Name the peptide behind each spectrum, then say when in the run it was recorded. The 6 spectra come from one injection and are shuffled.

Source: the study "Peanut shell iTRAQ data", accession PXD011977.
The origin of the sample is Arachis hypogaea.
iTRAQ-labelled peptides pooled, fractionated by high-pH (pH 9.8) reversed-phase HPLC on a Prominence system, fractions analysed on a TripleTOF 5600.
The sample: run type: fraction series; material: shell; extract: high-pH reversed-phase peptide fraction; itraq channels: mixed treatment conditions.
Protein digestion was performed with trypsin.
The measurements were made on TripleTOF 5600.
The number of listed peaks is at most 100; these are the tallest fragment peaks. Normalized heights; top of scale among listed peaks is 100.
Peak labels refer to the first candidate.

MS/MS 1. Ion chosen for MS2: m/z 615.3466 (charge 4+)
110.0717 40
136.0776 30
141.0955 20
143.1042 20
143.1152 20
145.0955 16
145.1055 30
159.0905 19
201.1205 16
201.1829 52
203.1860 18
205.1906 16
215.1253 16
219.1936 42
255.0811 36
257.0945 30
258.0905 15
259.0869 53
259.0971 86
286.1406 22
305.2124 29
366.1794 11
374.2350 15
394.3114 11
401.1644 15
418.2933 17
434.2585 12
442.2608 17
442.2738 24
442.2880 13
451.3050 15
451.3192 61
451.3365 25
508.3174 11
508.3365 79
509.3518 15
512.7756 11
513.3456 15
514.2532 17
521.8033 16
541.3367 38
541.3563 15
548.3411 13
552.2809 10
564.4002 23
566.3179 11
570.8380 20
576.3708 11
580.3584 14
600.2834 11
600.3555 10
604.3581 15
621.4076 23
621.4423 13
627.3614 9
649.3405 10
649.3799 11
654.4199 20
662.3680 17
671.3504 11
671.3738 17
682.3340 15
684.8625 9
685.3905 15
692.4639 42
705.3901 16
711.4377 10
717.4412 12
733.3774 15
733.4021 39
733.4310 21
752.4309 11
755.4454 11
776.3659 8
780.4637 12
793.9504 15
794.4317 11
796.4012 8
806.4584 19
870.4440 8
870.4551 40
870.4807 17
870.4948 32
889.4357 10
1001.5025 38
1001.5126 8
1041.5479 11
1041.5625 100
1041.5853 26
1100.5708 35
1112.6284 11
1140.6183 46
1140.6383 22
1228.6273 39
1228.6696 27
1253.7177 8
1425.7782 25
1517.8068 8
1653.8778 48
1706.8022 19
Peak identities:
H immonium: 110.0717
internal IDG: 286.1406
intact tag: 305.2124
internal DGLD: 401.1644
b1: 442.2738
y1: 451.3192
y7-H2O^2: 508.3174
y2: 508.3365
b7-NH3^2: 512.7756
a2: 513.3456
b2: 541.3367
b9^2: 627.3614
b3: 654.4199
b10^2: 684.8625
y4: 692.4639
b4: 711.4377
b7: 1041.5625
b8: 1140.6383
b9: 1253.7177
b11: 1425.7782
b13: 1653.8778
Likeliest peptide: (itraq8)-HVLGTNDVIDGLDIALGK(itraq8) - very strong
Retention time: 44.2 min

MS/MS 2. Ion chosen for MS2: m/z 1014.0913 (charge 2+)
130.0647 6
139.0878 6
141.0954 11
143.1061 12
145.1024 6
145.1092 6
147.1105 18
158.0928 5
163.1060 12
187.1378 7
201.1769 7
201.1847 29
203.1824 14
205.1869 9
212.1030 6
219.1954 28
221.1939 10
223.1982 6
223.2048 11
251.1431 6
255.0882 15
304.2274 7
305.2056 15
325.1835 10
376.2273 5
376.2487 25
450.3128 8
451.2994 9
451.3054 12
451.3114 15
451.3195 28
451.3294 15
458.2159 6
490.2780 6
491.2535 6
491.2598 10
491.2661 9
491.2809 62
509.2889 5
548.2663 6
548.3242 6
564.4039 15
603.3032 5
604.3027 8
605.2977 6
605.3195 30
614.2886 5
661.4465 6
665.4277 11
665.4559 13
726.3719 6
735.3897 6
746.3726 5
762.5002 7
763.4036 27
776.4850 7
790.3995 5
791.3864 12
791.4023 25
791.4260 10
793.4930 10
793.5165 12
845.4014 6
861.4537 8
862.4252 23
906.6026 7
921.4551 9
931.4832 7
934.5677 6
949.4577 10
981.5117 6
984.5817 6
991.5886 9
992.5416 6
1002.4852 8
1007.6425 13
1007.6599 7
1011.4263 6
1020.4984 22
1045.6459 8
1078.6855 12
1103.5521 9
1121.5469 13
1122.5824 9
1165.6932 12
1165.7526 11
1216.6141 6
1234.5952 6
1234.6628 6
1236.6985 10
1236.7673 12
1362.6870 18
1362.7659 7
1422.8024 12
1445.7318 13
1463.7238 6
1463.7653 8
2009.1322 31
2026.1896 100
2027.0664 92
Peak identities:
b1: 376.2487
y1: 451.3195
b2: 491.2809
y2: 564.4039
b3: 605.3195
y3: 665.4559
a4: 763.4036
y4-NH3: 776.4850
b4: 791.4023
y4: 793.5165
b5-NH3: 845.4014
b5: 862.4252
y5: 906.6026
b6: 949.4577
b7-H2O: 1002.4852
y6: 1007.6425
b7: 1020.4984
y7: 1078.6855
b8-H2O: 1103.5521
b8: 1121.5469
y8: 1165.6932
b9-H2O: 1216.6141
y9: 1236.7673
b10: 1362.6870
y10: 1422.8024
b11-H2O: 1445.7318
b11: 1463.7238
Likeliest peptide: (itraq8)-ADNWASATIQTLK(itraq8) - very strong
Retention time: 32.0 min

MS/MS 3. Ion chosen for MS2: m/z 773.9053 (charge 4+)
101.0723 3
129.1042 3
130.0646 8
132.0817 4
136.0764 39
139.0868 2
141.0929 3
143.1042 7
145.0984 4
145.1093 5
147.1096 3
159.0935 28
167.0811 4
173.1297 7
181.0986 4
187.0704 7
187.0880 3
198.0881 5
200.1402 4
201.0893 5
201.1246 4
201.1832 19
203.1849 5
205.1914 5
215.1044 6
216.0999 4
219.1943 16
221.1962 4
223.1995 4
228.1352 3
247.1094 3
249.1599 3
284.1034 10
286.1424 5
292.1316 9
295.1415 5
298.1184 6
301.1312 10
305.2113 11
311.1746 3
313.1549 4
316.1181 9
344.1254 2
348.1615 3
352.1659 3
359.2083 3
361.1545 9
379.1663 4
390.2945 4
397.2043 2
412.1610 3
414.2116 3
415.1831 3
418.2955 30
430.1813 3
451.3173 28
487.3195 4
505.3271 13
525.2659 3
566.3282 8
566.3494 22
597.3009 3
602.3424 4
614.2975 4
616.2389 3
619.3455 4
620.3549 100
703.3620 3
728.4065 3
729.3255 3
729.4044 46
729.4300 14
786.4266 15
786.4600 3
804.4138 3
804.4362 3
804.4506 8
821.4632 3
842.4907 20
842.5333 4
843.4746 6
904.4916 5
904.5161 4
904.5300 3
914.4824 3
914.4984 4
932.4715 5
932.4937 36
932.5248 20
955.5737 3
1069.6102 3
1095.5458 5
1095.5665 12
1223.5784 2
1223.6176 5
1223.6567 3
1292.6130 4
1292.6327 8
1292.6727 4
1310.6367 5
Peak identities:
Y immonium: 136.0764
W immonium: 159.0935
internal SI-CO: 173.1297
internal DA: 187.0704
internal NI-CO: 200.1402
internal SI: 201.1246
internal NI: 228.1352
internal WN: 301.1312
intact tag: 305.2113
a1: 390.2945
internal WNI: 414.2116
internal VDAE: 415.1831
b1: 418.2955
y1: 451.3173
b2-H2O: 487.3195
b2: 505.3271
y2: 566.3494
b3-H2O: 602.3424
y7-H2O^2: 619.3455
b3: 620.3549
y3: 729.4044
b5-H2O: 786.4266
b5: 804.4362
y4: 842.4907
b6-H2O: 914.4824
b6: 932.4937
y5: 955.5737
y6: 1069.6102
b7: 1095.5665
b8: 1223.6176
b9-H2O: 1292.6327
b9: 1310.6367
Likeliest peptide: (itraq8)-LSDPSQYQSIVDAEWNIIYDK(itraq8) - very strong
Retention time: 54.5 min

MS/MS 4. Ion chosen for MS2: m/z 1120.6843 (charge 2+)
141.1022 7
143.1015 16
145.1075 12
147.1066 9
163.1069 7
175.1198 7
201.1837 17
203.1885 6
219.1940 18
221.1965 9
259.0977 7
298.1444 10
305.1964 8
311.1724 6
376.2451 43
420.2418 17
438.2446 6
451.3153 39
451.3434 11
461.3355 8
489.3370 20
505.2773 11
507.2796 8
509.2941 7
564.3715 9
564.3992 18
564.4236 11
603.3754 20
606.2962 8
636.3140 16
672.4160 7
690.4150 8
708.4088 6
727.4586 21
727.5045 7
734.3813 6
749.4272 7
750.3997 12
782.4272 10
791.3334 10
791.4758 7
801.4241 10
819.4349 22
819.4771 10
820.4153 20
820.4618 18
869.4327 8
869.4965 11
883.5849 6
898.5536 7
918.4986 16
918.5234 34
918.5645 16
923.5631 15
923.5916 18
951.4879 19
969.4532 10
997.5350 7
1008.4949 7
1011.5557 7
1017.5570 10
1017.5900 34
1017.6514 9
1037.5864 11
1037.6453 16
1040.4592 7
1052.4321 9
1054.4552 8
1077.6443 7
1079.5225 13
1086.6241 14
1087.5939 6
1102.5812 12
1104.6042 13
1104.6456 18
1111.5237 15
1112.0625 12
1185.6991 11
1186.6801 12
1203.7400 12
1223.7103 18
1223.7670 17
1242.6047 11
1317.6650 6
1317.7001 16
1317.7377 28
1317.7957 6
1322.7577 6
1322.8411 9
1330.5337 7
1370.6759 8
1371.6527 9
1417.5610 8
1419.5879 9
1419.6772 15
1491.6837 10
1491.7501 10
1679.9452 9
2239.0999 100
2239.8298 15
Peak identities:
internal VNP: 311.1724
b1: 376.2451
y1: 451.3153
a2: 461.3355
b2: 489.3370
y2: 564.3992
b3: 603.3754
b4: 690.4150
y3: 727.4586
y12^2: 819.4771
b6: 918.5234
y5: 923.5916
b7: 1017.5900
y6: 1037.6453
b8-H2O: 1086.6241
b8-NH3: 1087.5939
b8: 1104.6042
b9-H2O: 1185.6991
b9-NH3: 1186.6801
y8: 1223.7103
b10: 1317.7377
Likeliest peptide: (itraq8)-ALNSEVVSVNPVYLK(itraq8) - very strong
Retention time: 29.5 min

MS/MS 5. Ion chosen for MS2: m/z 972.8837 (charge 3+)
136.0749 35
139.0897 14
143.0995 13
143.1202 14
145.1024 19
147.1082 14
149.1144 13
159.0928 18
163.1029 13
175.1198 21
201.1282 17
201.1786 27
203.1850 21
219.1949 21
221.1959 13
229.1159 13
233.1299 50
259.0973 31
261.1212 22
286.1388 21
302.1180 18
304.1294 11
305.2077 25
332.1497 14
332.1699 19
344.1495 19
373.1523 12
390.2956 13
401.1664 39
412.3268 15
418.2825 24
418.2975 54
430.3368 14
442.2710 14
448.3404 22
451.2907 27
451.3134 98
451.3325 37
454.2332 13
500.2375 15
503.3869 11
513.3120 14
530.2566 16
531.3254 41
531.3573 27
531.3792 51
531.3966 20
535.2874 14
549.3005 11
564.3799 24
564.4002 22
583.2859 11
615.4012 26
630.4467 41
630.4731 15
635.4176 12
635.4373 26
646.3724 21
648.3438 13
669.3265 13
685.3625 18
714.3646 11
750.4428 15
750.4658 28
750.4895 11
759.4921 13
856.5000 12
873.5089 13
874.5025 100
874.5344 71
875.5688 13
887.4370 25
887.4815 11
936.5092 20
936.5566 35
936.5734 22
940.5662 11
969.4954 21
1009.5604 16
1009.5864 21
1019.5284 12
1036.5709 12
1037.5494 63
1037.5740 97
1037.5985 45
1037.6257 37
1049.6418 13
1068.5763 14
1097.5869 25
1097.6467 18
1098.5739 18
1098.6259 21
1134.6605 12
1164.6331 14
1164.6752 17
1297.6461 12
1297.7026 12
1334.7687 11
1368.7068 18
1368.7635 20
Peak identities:
Y immonium: 136.0749
W immonium: 159.0928
internal AVD: 286.1388
internal WDA: 373.1523
a1: 390.2956
internal DGLD: 401.1664
b1: 418.2975
y1: 451.3134
a2: 503.3869
b2: 531.3792
y2: 564.4002
b3: 630.4467
y3: 635.4373
y4: 750.4658
b4: 759.4921
b5-H2O: 856.5000
b5: 874.5344
y5: 936.5566
a6: 1009.5864
b6: 1037.5740
y6: 1049.6418
y7: 1164.6752
b8: 1297.7026
y9: 1334.7687
Likeliest peptide: (itraq8)-LIVEDYPYAVDGLDIWDAIK(itraq8) - very strong
Retention time: 58.6 min

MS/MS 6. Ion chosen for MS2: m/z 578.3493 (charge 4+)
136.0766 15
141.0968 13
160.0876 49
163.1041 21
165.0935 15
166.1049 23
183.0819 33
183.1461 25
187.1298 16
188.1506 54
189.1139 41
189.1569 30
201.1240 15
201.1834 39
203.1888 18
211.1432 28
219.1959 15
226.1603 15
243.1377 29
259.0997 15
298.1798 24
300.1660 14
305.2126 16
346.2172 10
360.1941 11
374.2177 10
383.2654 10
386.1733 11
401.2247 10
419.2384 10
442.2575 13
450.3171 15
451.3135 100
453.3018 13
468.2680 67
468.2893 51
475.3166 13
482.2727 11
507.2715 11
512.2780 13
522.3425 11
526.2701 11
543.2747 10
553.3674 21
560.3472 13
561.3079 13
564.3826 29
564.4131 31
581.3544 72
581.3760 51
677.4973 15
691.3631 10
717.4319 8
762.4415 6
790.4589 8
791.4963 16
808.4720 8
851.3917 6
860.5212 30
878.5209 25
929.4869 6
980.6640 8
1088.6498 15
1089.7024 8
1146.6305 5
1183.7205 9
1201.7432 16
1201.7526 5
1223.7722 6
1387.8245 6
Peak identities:
Y immonium: 136.0766
y1^2: 226.1603
intact tag: 305.2126
y1: 451.3135
b1: 468.2680
a2: 553.3674
y2: 564.4131
b2: 581.3544
y3: 677.4973
b4: 791.4963
b5-H2O: 860.5212
b5: 878.5209
y6: 980.6640
b7: 1088.6498
b8-H2O: 1183.7205
b8: 1201.7526
b10: 1387.8245
Likeliest peptide: (itraq8)-YLPLSPILEGFVILK(itraq8) - very strong
Retention time: 60.6 min